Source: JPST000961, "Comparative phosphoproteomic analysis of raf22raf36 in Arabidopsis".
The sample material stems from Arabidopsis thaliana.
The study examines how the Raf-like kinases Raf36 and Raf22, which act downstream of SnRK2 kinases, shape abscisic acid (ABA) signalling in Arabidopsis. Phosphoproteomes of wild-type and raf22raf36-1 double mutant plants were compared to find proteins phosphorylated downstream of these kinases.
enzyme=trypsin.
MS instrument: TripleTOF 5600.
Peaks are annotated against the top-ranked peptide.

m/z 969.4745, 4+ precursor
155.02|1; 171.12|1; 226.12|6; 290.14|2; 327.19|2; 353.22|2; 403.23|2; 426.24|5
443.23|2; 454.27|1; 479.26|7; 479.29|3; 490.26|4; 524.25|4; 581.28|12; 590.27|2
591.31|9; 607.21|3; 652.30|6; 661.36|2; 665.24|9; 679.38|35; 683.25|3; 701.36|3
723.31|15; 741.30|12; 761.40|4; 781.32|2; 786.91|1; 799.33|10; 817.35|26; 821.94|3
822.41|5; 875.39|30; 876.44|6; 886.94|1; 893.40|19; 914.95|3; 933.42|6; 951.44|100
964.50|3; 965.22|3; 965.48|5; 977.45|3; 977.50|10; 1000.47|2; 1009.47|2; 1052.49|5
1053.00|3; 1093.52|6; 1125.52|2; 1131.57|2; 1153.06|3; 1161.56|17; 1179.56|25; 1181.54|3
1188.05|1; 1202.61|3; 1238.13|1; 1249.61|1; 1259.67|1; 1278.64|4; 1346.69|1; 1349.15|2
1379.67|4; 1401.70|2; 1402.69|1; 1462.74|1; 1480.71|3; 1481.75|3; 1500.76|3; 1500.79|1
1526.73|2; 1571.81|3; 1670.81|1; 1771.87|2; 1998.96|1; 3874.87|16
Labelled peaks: -
Hits: unidentified